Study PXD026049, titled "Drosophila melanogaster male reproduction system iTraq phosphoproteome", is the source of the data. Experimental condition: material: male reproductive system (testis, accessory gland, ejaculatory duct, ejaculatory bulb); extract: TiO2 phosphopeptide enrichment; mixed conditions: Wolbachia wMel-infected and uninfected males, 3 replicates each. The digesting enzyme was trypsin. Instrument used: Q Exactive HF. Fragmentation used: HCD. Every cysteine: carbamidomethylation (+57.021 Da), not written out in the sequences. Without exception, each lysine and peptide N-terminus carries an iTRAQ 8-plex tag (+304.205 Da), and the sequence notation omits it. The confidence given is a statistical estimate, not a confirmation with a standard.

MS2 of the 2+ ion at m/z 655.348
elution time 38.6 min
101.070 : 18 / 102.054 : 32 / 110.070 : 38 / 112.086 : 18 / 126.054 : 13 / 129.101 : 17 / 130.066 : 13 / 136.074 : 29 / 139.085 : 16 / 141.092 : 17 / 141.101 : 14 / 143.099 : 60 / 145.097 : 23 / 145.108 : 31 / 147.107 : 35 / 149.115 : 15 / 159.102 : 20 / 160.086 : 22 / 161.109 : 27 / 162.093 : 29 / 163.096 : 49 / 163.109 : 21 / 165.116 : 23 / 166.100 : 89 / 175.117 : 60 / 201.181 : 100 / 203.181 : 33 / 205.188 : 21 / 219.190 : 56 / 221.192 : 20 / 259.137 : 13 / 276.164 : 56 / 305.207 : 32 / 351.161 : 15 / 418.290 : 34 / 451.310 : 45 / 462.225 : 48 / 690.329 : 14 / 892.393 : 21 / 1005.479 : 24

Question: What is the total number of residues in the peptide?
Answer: 9 amino acid residues.

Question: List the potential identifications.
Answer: LSDLDGETR
P(correct): 99%

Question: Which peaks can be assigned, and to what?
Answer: 102.054 immonium E | 112.086 immonium R-NH3 | 175.117 y1 | 259.137 y2-NH3 | 276.164 y2 | 305.207 cleaved tag | 418.290 b1 | 462.225 y4 | 690.329 y6 | 892.393 y8

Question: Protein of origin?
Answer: Nuclear migration protein nudC (nudC, Q9VVA6), residues 277 to 285.